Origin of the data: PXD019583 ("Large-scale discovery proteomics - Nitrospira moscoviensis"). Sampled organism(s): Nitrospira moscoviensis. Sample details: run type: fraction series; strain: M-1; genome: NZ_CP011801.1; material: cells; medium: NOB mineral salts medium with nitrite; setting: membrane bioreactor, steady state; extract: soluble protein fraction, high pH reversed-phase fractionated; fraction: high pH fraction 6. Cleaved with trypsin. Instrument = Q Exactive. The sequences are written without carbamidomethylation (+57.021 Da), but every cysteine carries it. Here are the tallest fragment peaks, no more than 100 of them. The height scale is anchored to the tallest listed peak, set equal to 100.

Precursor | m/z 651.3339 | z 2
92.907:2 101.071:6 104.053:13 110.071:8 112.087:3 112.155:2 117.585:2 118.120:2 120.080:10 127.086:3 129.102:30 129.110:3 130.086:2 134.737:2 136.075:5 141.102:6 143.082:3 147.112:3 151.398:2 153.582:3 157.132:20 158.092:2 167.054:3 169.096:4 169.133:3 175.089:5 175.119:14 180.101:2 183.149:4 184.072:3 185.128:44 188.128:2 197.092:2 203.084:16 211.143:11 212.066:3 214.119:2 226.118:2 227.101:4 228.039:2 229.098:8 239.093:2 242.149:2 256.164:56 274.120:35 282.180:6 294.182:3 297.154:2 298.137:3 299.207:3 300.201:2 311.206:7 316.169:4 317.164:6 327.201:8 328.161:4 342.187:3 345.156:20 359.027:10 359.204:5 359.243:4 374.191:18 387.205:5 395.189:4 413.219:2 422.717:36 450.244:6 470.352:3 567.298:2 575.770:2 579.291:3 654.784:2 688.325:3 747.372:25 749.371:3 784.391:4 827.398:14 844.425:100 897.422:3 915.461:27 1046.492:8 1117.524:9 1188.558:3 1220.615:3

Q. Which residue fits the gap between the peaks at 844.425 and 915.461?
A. Taking the difference yields 71.036, in agreement with alanine (A), residue mass 71.037.

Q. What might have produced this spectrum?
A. IAAMAPPAEFQR
Match probability: 99%
Next best: none in contention

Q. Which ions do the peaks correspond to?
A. {"101.07": "immonium Q", "104.05": "immonium M", "112.09": "immonium R-NH3", "120.08": "immonium F", "141.10": "internal-AP-CO", "143.08": "internal-AA", "157.13": "a2+", "158.09": "y1-NH3+", "169.10": "internal-AP", "175.09": "internal-AM-CO", "175.12": "y1+", "185.13": "b2+", "203.08": "internal-AM", "256.16": "b3+", "274.12": "internal-AAM", "298.14": "internal-PAE", "345.16": "internal-AAMA", "374.19": "y6++", "387.21": "b4+", "395.19": "internal-PPAE", "422.72": "y7++", "450.24": "y3+", "579.29": "y4+", "747.37": "y6+", "827.40": "y7-NH3+", "844.43": "y7+", "915.46": "y8+", "1046.49": "y9+", "1117.52": "y10+"}

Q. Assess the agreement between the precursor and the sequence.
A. The computed m/z is 651.3372; the error is therefore -5.0 ppm.

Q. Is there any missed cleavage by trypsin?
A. None were missed.

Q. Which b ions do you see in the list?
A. b2, b3 and b4.

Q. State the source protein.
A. Toluene transporter subunit: ATP-binding component of ABC superfamily (yrbF, A0A0K2G874), residues 216 to 227.